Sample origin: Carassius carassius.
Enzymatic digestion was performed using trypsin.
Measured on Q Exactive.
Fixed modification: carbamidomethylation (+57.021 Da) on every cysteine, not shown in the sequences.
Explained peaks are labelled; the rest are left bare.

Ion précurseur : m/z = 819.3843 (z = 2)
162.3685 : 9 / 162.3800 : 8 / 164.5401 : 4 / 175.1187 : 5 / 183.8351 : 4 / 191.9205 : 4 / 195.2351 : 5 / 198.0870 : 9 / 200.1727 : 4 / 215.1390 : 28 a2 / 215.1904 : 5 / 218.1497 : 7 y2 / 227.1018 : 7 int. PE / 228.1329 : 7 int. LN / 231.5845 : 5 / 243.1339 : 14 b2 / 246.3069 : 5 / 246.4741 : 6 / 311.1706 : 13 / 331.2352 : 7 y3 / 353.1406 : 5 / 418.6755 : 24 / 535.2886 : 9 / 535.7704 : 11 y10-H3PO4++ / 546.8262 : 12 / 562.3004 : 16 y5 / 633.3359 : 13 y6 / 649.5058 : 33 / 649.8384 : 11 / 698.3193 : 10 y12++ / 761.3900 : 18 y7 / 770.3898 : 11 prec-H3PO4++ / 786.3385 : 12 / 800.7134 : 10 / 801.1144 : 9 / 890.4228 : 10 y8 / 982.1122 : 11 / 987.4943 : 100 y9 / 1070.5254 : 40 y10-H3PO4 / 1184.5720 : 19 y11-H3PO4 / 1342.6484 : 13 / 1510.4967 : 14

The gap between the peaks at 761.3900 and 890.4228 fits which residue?
The residue mass of glutamate (E) is 129.0426, which matches the gap of 129.0328.

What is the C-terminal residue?
Lysine, symbol K.

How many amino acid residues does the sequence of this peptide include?
It contains 14 residues.

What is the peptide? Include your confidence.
{"EILNT(+79.97)PEQACALAK": 0.99}

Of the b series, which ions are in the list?
b2.

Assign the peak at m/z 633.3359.
m/z: 633.3359 | Ion: y6 | Description: the last 6 residues (ACALAK), charge 1+